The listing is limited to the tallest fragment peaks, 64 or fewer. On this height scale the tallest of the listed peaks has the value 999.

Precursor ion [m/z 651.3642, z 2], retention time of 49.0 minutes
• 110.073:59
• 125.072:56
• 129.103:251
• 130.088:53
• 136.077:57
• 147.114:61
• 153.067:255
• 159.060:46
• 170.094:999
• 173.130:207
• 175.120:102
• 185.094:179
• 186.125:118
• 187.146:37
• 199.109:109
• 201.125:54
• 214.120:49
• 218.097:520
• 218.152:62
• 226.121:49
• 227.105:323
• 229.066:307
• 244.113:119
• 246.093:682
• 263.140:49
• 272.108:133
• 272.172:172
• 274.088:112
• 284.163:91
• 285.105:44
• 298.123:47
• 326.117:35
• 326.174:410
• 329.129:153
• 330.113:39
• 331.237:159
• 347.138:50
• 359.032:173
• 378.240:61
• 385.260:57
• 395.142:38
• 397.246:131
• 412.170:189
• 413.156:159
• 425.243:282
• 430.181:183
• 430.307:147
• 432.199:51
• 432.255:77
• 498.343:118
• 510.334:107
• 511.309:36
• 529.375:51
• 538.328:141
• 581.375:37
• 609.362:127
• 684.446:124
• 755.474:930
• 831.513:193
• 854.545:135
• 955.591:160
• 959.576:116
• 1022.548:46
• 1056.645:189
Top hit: NMTTVPEVVLAK
Assignment confidence: 0.99
Not ruled out: none close
PTMs: none
Intensity explained: 51%
From protein: S-methyl-5'-thioadenosine phosphorylase (MTAP, Q13126)
Protein positions: 195-206
Assigned peaks:
755.474 → y7
246.093 → b2
218.097 → a2
326.174 → internal-VPE
229.066 → b2-17
425.243 → internal-VPEV
129.103 → y1-18
1056.645 → y10
430.181 → b4-18
955.591 → y9
331.237 → y3
329.129 → b3-18
430.307 → y4
538.328 → internal-PEVVL
854.545 → y8
609.362 → internal-PEVVLA
218.152 → y2
147.114 → y1
378.240 → y7(2+)
201.125 → y2-17
130.088 → y1-17
529.375 → y5
347.138 → b3
330.113 → b3-17

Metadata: Source organism: Homo sapiens. The data were collected using HCD fragmentation.